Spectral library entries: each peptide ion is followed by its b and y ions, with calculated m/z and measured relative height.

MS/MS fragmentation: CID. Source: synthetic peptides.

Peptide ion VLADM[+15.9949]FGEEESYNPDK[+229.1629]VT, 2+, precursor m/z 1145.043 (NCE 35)
> 399.224;0.010 b4
> 546.259;0.020 b5
> 576.392;0.210 y3
> 641.330;0.040 y9++
> 691.419;0.040 y4
> 693.328;0.090 b6
> 750.349;0.030 b7
> 770.372;0.030 y11++
> 788.472;1.000 y5
> 798.883;0.010 y12++
> 872.417;0.030 y13++
> 879.392;0.110 b8
> 902.514;0.710 y6
> 945.935;0.060 y14++
> 1003.449;0.070 y15++
> 1008.434;0.100 b9
> 1035.980;0.330 b16++
> 1038.967;0.130 y16++
> 1065.578;0.270 y7
> 1085.514;0.530 b17++
> 1095.509;0.070 y17++
> 1152.610;0.170 y8
> 1224.509;0.070 b11
> 1281.652;0.290 y9
> 1387.572;0.140 b12
> 1410.695;0.250 y10
> 1501.615;0.340 b13
> 1539.738;0.050 y11
> 1596.759;0.180 y12
> 1598.668;0.020 b14
> 1713.695;0.030 b15
> 1743.828;0.070 y13

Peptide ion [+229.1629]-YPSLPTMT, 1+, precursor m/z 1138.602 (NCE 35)
> 393.234;0.300 b1
> 449.206;0.190 y4
> 490.286;0.030 b2
> 562.291;0.040 y5
> 577.318;0.320 b3
> 690.402;1.000 b4
> 746.375;0.360 y7
> 787.455;0.020 b5
> 888.503;0.190 b6
> 1019.543;0.980 b7

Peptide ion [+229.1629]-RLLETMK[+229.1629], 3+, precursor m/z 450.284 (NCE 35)
> 193.639;0.100 b1++
> 306.723;0.100 b3++
> 369.207;0.050 y4++
> 371.245;0.500 b4++
> 376.276;1.000 y1
> 386.271;0.200 b1
> 421.768;0.250 b5++
> 425.749;0.050 y5++
> 482.291;0.300 y6++
> 487.289;0.150 b6++
> 507.316;0.500 y2
> 608.364;0.550 y3
> 612.439;0.100 b3
> 737.406;0.050 y4
> 741.482;0.100 b4

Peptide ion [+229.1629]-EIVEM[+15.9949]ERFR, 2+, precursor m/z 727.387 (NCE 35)
> 478.288;1.000 y3
> 548.284;0.333 y8++
> 640.331;0.333 b8++
> 700.408;1.000 b4
> 976.486;0.667 b6

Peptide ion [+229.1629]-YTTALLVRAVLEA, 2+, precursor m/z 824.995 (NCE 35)
> 393.234;0.030 b1
> 492.316;0.010 y9++
> 494.281;0.020 b2
> 502.287;0.010 y5
> 527.835;0.010 y10++
> 574.355;0.060 b8++
> 578.358;0.030 y11++
> 595.329;0.040 b3
> 609.874;0.040 b9++
> 658.388;0.070 y6
> 659.408;0.200 b10++
> 666.366;0.100 b4
> 715.950;0.090 b11++
> 757.457;0.130 y7
> 779.450;0.450 b5
> 780.472;1.000 b12++
> 870.541;0.050 y8
> 892.534;0.060 b6
> 983.625;0.050 y9
> 991.603;0.050 b7
> 1054.662;0.030 y10
> 1147.704;0.010 b8
> 1155.710;0.040 y11
> 1256.757;0.060 y12
> 1317.809;0.020 b10
> 1430.893;0.010 b11

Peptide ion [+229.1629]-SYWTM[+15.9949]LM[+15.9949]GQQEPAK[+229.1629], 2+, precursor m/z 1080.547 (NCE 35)
> 317.202;0.020 b1
> 376.276;0.210 y1
> 447.313;0.040 y2
> 480.266;0.130 b2
> 544.366;1.000 y3
> 666.345;0.190 b3
> 673.408;0.190 y4
> 767.393;0.200 b4
> 801.467;0.140 y5
> 914.428;0.130 b5
> 922.450;0.010 y13++
> 929.525;0.050 y6
> 986.547;0.440 y7
> 1027.512;0.250 b6
> 1133.582;0.150 y8
> 1174.547;0.110 b7
> 1231.569;0.050 b8
> 1246.666;0.110 y9
> 1359.627;0.120 b9
> 1393.702;0.060 y10
> 1487.686;0.090 b10
> 1494.749;0.080 y11
> 1616.729;0.380 b11
> 1680.829;0.050 y12
> 1784.818;0.050 b13
> 1843.892;0.020 y13